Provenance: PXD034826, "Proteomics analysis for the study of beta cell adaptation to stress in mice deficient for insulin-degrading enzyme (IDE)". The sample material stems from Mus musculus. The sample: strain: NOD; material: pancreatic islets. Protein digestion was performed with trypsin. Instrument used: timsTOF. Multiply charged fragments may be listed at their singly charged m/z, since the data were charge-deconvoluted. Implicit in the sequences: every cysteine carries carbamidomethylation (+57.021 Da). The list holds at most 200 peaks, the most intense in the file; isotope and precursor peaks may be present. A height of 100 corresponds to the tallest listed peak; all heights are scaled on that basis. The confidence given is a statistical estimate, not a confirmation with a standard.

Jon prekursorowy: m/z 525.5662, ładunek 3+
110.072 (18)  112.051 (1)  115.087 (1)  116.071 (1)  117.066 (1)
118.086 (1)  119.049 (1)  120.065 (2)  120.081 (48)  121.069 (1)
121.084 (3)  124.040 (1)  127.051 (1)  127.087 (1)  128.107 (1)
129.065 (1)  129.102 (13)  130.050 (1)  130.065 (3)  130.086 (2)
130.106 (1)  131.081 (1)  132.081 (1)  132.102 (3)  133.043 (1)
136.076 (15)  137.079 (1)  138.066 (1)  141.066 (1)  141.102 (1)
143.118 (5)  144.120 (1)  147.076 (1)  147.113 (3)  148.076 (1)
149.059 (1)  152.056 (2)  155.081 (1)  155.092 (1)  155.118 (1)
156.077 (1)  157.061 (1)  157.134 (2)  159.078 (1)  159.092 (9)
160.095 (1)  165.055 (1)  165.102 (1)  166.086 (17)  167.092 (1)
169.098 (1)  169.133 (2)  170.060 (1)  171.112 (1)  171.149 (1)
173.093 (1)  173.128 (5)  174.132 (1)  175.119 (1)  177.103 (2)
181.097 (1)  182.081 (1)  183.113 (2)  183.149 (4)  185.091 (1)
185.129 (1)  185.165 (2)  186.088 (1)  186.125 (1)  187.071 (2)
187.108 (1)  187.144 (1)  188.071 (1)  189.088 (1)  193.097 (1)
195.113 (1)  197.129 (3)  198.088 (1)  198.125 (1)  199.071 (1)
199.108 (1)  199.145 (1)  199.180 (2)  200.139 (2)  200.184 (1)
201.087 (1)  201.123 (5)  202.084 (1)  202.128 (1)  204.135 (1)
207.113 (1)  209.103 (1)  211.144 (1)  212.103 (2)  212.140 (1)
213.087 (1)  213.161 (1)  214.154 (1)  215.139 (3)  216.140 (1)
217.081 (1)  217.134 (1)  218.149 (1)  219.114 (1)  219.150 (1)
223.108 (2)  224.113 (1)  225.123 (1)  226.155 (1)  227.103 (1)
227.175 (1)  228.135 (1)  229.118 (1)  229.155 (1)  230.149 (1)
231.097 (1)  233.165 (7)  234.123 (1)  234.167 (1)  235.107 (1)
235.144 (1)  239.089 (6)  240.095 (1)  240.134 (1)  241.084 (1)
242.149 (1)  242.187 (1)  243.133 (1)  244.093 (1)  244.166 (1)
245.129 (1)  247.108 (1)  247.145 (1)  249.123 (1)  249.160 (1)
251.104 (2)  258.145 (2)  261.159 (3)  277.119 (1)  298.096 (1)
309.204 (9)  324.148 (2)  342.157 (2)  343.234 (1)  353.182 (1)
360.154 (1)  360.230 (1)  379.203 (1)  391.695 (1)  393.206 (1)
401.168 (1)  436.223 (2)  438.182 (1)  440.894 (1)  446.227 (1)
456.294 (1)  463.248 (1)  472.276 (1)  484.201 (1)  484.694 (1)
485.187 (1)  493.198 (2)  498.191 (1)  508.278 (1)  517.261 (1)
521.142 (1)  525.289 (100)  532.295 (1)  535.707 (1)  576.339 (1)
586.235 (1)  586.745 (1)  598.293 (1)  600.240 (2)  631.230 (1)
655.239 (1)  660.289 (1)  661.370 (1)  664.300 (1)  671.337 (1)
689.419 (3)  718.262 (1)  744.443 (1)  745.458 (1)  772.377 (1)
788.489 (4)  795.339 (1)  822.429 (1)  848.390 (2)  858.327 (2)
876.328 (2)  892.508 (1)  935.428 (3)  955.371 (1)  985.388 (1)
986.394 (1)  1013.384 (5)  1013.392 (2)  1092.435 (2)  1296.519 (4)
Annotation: 166.086 = y(1) +F | 342.157 = b(3) +GFH | 631.230 = b(5) +CE | 718.262 = b(6) +S | 876.328 = b(8) +SA | 1013.392 = b(9) +H | 600.240 = b(10)(2+) +W | 1296.519 = b(11) +P | 148.076 = y(1)-H2O | 261.159 = y(2)-H2O | 324.148 = b(3)-H2O | 858.327 = b(8)-H2O | 498.191 = b(9)-H2O(2+) | 177.103 = a(2) | 110.072 = H immonium | 120.081 = F immonium | 133.043 = C(cam) immonium | 159.092 = W immonium | 121.084 = F immonium 13C | 160.095 = W immonium 13C
Best match: GFHCESSAHWPIF
Confidence: 60%
Not ruled out: something else 40%
Measured neutral mass: 1573.677 Da